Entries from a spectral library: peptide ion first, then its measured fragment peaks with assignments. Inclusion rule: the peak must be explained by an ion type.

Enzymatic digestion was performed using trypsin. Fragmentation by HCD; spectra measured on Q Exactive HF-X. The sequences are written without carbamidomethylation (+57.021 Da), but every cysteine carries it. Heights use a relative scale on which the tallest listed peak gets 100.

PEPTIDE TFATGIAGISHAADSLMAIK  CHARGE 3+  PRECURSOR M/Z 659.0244
[104.055,2] "imm. M"
[120.083,11] "imm. F"
[129.104,3] "y1-18"
[130.088,3] "y1-17"
[147.115,8] "y1"
[173.095,3] "internal-AT"
[212.106,2] "internal-ATG-18"
[221.131,100] "a2"
[230.117,2] "internal-ATG"
[249.127,38] "b2"
[260.200,6] "y2"
[302.154,2] "b3-18"
[320.164,9] "b3"
[331.238,5] "y3"
[343.204,2] "internal-ATGI"
[403.202,2] "b4-18"
[421.214,2] "b4"
[462.280,3] "y4"
[528.786,3] "b11^2+"
[572.299,3] "y11^2+"
[657.356,7] "y13^2+"
[662.402,4] "y6"
[692.875,12] "y14^2+"
[749.422,4] "y15^2+"
[777.432,2] "y7"
[777.930,13] "y16^2+"
[828.456,14] "y17^2+"
[848.465,5] "y8"
[854.968,5] "y18-18^2+"
[863.973,26] "y18^2+"
[919.501,7] "b10"
[1056.569,5] "y10"
[1143.596,10] "y11"
[1313.711,3] "y13"
[1384.734,3] "y14"
Posterior probability: 99%

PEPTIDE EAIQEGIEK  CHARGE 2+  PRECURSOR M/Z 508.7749
[101.073,20] "imm. Q"
[102.057,15] "a1"
[129.104,100] "y1-18"
[130.088,25] "y1-17"
[147.115,49] "y1"
[173.095,27] "a2"
[183.079,16] "b2-18"
[201.090,28] "b2"
[258.148,18] "y2-18"
[276.159,17] "y2"
[296.165,17] "b3-18"
[313.192,10] "internal-AIQ"
[314.176,22] "b3"
[343.187,15] "y6-18^2+"
[408.732,8] "y7^2+"
[446.267,32] "y4"
[557.297,11] "y5-18"
[575.312,42] "y5"
[685.362,21] "y6-18"
[686.346,51] "y6-17"
[703.373,55] "y6"
[816.457,17] "y7"
Posterior probability: 99%

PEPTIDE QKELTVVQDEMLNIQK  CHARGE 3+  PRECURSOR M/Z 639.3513
[101.073,48] "a1"
[102.057,31] "imm. E"
[120.083,100] "b2-18^2+"
[129.104,69] "y1-18"
[130.088,26] "y1-17"
[147.115,51] "y1"
[201.126,22] "internal-TV"
[228.138,58] "internal-VQ"
[240.137,27] "b2-17"
[242.153,42] "internal-IQ"
[244.096,29] "internal-QD"
[245.079,17] "internal-DE"
[257.165,22] "b2"
[258.148,33] "y2-17"
[275.175,33] "y2"
[327.207,17] "internal-VVQ"
[343.166,16] "internal-VQD"
[388.262,26] "y3"
[502.306,61] "y4"
[550.780,30] "y9-18^2+"
[582.335,17] "b5-18"
[583.315,17] "b5-17"
[615.391,61] "y5"
[681.404,60] "b6-18"
[682.392,51] "b6-17"
[699.414,55] "b6"
[746.434,57] "y6"
[780.470,30] "b7-18"
[798.490,18] "b7"
[875.478,38] "y7"
[990.505,95] "y8"
[1101.540,47] "y9-17"
[1118.566,37] "y9"
Posterior probability: 99%

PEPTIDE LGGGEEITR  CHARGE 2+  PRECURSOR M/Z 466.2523
[102.057,6] "imm. E"
[143.120,19] "a2"
[171.115,25] "b2"
[175.121,25] "y1"
[200.142,73] "a3"
[228.137,21] "b3"
[276.170,8] "y2"
[389.256,9] "y3"
[518.301,17] "y4"
[647.348,6] "y5"
[761.389,43] "y7"
[818.411,100] "y8"
Posterior probability: 99%